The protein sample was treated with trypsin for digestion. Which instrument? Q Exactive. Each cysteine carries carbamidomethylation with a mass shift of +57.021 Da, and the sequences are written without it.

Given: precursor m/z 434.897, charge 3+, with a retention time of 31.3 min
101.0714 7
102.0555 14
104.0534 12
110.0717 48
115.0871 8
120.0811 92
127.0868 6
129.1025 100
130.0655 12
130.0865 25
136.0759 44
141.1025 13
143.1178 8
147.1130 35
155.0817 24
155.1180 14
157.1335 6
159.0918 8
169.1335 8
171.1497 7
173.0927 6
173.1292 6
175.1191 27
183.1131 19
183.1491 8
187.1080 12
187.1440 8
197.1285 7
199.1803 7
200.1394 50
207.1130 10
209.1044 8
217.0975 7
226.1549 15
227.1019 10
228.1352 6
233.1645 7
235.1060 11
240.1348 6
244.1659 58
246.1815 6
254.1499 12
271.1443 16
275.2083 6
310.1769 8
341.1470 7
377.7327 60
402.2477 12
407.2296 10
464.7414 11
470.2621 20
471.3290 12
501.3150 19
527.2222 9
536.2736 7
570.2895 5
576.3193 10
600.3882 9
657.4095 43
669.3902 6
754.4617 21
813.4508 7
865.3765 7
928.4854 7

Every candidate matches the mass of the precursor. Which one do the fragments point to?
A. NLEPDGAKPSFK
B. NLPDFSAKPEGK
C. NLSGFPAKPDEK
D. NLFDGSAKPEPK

Best fit: D
b and y ions matched in the spectrum: 2 for A, 2 for B, 2 for C and 9 for D.

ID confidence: 0.99
Identified fragments:
129.1025 → y1-H2O
120.0811 → immonium F
244.1659 → y2
200.1394 → a2
147.1130 → y1
130.0865 → y1-NH3
470.2621 → y4
226.1549 → y2-H2O
102.0555 → immonium E
187.1080 → y3²⁺
464.7414 → y9²⁺
407.2296 → y8²⁺
813.4508 → y8
669.3902 → y6
228.1352 → b2